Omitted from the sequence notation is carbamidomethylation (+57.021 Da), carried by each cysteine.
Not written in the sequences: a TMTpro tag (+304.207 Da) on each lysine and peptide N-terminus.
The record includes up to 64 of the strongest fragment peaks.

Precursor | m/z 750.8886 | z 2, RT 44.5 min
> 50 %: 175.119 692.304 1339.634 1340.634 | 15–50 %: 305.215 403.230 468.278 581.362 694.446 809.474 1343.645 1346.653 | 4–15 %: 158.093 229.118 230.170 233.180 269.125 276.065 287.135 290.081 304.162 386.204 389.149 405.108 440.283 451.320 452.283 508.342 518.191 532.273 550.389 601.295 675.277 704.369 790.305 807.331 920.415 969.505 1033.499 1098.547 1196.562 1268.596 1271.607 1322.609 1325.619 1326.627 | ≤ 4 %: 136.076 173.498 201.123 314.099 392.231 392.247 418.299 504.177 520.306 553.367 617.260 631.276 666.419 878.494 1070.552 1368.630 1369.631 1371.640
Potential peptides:
* YLIDCEVER - 99%
Formula: C59[13C]7H106N14[15N]2O21S
Monoisotopic mass: 1499.7615 Da
Matched intensity: 58%
Bond coverage: 8 of 8
Protein: Glutamate receptor 3 (Gria3, P19492)
Protein positions: 211-219
Observed mass: 1499.763 Da
Fragment annotation:
y5+ 692.304
y1+ 175.119
b1+ 468.278
b2+ 581.362
b4+ 809.474
y3+ 403.230
b3+ 694.446
whole tag 305.215
b6+ 1098.547
a1+ 440.283
y8+ 1033.499
y6+ 807.331
internal CE 290.081
internal DCE 405.108
y7+ 920.415
internal IDC 389.149
y2+ 304.162
y5-NH3+ 675.277
y2-NH3+ 287.135
internal IDCE 518.191
y1-NH3+ 158.093
y3-NH3+ 386.204
internal DC 276.065
internal ID 229.118
b5+ 969.505
y6-NH3+ 790.305
y4+ 532.273
a2+ 553.367
internal ID-CO 201.123
a6+ 1070.552
internal DCEV 504.177
imm. Y 136.076

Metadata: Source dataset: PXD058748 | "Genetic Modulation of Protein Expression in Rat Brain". This one is from Rattus norvegicus. Experimental condition: material: whole brain. Digestion: trypsin. MS2 spectra: HCD, acquired on Orbitrap Fusion.